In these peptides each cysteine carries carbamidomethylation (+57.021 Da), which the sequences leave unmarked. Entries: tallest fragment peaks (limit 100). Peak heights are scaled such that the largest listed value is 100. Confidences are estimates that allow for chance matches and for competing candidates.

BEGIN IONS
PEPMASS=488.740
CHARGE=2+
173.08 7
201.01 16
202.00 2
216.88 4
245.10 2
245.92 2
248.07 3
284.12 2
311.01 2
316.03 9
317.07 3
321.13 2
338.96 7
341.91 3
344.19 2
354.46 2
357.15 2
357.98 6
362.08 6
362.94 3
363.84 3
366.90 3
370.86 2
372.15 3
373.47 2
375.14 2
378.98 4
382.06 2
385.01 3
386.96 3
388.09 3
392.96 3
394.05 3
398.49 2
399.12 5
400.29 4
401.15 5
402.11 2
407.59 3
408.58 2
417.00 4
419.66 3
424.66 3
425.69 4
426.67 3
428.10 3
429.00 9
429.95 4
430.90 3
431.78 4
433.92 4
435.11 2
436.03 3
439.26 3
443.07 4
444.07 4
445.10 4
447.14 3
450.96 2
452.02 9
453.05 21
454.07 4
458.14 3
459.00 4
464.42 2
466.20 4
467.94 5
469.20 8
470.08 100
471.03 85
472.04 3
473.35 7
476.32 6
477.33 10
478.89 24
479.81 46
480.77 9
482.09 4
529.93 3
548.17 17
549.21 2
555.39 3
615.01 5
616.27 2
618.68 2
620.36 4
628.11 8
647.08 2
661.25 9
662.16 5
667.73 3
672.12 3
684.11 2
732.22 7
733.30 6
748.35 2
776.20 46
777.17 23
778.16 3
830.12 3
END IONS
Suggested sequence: AEDLWNTK 0.99
Cleavages seen: 6 of 7 | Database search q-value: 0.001 | Measured neutral mass: 975.465 Da
What each peak is:
173.08,a2
201.01,b2
248.07,y2
316.03,b3
362.08,y3
429.00,b4
453.05,y7^2
479.81,precursor-18^2
548.17,y4
549.21,y4 13C
661.25,y5
776.20,y6
777.17,y6 13C

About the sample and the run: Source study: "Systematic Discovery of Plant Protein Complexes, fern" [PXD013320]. The sample under study is from Ceratopteris richardii. Recorded for this sample: run type: fraction series; material: frond extract; extract: native extract, size exclusion chromatography. Enzyme: trypsin. The instrument was Orbitrap Fusion. Expect fragment mass errors of up to 0.5 m/z.